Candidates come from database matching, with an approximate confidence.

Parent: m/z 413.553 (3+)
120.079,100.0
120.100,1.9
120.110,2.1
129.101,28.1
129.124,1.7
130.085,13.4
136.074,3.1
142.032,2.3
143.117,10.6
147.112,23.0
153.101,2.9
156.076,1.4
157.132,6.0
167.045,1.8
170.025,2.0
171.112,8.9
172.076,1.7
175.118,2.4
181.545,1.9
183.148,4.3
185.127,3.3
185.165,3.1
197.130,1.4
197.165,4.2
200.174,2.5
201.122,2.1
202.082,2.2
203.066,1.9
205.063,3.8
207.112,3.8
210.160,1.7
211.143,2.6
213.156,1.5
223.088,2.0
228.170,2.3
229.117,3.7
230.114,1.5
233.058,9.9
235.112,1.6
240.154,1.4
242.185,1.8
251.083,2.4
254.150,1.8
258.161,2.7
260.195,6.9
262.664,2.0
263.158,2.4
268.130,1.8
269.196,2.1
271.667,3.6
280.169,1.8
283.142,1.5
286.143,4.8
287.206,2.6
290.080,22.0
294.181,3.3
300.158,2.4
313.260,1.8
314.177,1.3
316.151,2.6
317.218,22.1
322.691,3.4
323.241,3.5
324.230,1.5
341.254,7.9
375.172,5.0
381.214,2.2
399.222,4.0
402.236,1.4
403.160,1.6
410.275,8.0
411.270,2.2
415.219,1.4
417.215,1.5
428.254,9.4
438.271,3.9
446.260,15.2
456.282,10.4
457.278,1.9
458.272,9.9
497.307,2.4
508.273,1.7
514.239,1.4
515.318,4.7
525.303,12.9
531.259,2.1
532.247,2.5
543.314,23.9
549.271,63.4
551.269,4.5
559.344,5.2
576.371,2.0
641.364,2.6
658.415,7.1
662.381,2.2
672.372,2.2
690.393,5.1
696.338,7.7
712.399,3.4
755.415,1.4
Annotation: 147.112 [y1] | 260.195 [y2] | 317.218 [y3] | 446.260 [y4] | 549.271 [y5] | 696.338 [y6] | 228.170 [b2] | 341.254 [b3] | 456.282 [b4] | 543.314 [b5] | 129.101 [y1-H2O] | 130.085 [y1-NH3] | 242.185 [y2-H2O] | 428.254 [y4-H2O] | 531.259 [y5-H2O] | 532.247 [y5-NH3] | 210.160 [b2-H2O] | 211.143 [b2-NH3] | 323.241 [b3-H2O] | 324.230 [b3-NH3] | 438.271 [b4-H2O] | 525.303 [b5-H2O] | 263.158 [b5-H2O++] | 672.372 [b6-H2O] | 200.174 [a2] | 313.260 [a3] | 515.318 [a5] | 143.117 [GL-CO internal] | 171.112 [GL internal] | 201.122 [LD-CO internal] | 203.066 [DS internal] | 205.063 [CE-CO internal] | 223.088 [FC-CO internal] | 229.117 [LD internal] | 233.058 [CE internal] | 251.083 [FC internal] | 290.080 [CEG internal] | 300.158 [EGL internal] | 316.151 [LDS internal] | 415.219 [VLDS internal] | 120.079 [F immonium]
Likeliest peptide: KVLDSFCEGLK (prob. 99%)
Theoretical neutral mass: 1237.6377 Da
Backbone bonds with an ion: 9 of 10
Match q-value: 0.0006
Protein: Hemoglobin fetal subunit beta (P02081)
Residues: 65-75

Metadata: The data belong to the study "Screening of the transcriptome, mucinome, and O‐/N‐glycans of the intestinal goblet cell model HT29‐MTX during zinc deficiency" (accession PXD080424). Sample organism: Homo sapiens. The peptides come from proteins digested with trypsin. For these measurements the instrument was Orbitrap Eclipse and fragmentation was done by HCD.